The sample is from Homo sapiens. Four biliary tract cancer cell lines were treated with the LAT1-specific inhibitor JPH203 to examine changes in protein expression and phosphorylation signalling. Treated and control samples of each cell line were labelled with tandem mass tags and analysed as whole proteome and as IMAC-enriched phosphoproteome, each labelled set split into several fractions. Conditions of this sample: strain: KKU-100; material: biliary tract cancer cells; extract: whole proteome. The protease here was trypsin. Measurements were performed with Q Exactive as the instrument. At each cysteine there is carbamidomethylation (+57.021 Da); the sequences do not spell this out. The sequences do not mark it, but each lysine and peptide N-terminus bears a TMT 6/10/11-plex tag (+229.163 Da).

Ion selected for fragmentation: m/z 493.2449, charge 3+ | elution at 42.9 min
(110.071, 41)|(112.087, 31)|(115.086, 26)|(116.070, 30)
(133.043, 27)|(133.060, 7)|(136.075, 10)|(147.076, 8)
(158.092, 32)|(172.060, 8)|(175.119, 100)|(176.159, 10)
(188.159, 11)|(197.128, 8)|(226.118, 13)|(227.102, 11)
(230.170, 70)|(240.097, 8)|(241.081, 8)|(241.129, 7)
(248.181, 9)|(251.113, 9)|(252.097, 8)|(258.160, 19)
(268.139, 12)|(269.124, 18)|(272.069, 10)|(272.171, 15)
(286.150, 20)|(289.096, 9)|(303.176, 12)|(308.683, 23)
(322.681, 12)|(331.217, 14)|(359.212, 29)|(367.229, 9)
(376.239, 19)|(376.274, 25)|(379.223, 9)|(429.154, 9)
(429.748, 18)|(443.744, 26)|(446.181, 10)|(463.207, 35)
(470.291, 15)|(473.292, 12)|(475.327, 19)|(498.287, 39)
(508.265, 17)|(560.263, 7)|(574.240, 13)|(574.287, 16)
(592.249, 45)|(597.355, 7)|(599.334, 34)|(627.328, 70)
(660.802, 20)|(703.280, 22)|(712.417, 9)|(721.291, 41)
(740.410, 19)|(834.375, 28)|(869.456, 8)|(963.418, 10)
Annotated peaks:
175.12,y1 +R
303.18,y2 +Q
463.21,y3 +C
592.25,y4 +E
721.29,y5 +E
834.38,y6 +L
963.42,y7 +E
560.26,y8++ +R
359.21,b1 +E
258.16,b2++ +R
322.68,b3++ +E
379.22,b4++ +L
443.74,b5++ +E
508.27,b6++ +E
158.09,y1-NH3
286.15,y2-NH3
446.18,y3-NH3
574.24,y4-H2O
703.28,y5-H2O
498.29,b2-NH3
627.33,b3-NH3
740.41,b4-NH3
869.46,b5-NH3
331.22,a1
289.10,CQ internal
112.09,imm(R-NH3)
133.04,imm(C(cam))
230.17,cleaved tag
Shortlist:
1. ERELEECQR [99%]
Modified residues: only the fixed ones | Matched intensity: 60% | Bond coverage: 8 of 8 | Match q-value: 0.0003 | Protein's organism: Homo sapiens | Precursor neutral mass: 1476.713 Da | Stretches of unproven order: none